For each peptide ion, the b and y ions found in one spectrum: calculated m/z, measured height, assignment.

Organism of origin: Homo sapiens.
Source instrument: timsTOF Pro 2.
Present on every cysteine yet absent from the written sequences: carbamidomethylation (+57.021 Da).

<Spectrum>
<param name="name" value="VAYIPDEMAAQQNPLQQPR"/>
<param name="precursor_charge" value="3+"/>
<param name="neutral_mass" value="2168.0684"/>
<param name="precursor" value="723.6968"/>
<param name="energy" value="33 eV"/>
<productMz>625.834 999.989 919.423 980.527 788.383 861.915 1061.497 852.469 400.230 1250.660 738.426 447.260 1317.614 426.738 1108.586 528.289 990.460 272.172 1431.657 590.315 334.176 641.373</productMz>
<I>100.0 98.0 87.0 84.0 79.0 67.0 67.0 64.0 57.0 51.0 50.0 49.0 48.0 46.0 46.0 36.0 34.0 26.0 23.0 20.0 10.0 10.0</I>
<annotation>"y11++" "y17++" "b8" "y8" "b7" "y15++" "b10" "y7" "y3" "y11" "y6" "b4" "b12" "y7++" "y9" "y4" "b9" "y2" "b13" "y10++" "b3" "y5"</annotation>
</Spectrum>

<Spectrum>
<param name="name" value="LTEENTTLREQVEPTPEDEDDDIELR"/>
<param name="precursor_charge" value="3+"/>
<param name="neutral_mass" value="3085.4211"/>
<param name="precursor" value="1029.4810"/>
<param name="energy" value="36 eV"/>
<productMz>772.342 673.291 594.299 836.863 473.224 707.862 1307.609 1041.995 772.384 886.397 760.384 1014.948 288.203 1221.543 902.447 950.426 871.434 1092.998 1058.548 1315.649 1543.760 1004.453 789.362 1372.131 1345.575 1248.523 658.328 587.267 875.411 1119.480 1543.676 1672.718</productMz>
<I>100.0 95.4 90.8 85.5 78.6 67.9 65.6 61.8 58.8 58.8 45.8 43.5 42.7 42.7 40.5 35.1 34.4 34.4 32.8 32.8 32.8 29.8 28.2 26.7 23.7 19.8 19.1 17.6 9.9 9.2 8.4 8.4</I>
<annotation>"y13++" "y11++" "b10++" "y14++" "b4" "b12++" "y22++" "b18++" "b13++" "y15++" "y6" "y17++" "y2" "b21++" "b8" "y16++" "b15++" "y18++" "b9" "b11" "b13" "y8" "b7" "y23++" "y11" "y10" "b11++" "b5" "y7" "y9" "y13" "y14"</annotation>
</Spectrum>

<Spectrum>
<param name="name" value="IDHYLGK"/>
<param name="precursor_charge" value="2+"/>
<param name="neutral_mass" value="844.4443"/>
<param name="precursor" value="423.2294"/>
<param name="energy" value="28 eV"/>
<productMz>732.367 529.241 480.282 366.177 617.341 642.325 204.134 699.346 317.218</productMz>
<I>100.0 75.6 72.6 68.2 49.8 30.4 29.4 16.4 3.3</I>
<annotation>"y6" "b4" "y4" "b3" "y5" "b5" "y2" "b6" "y3"</annotation>
</Spectrum>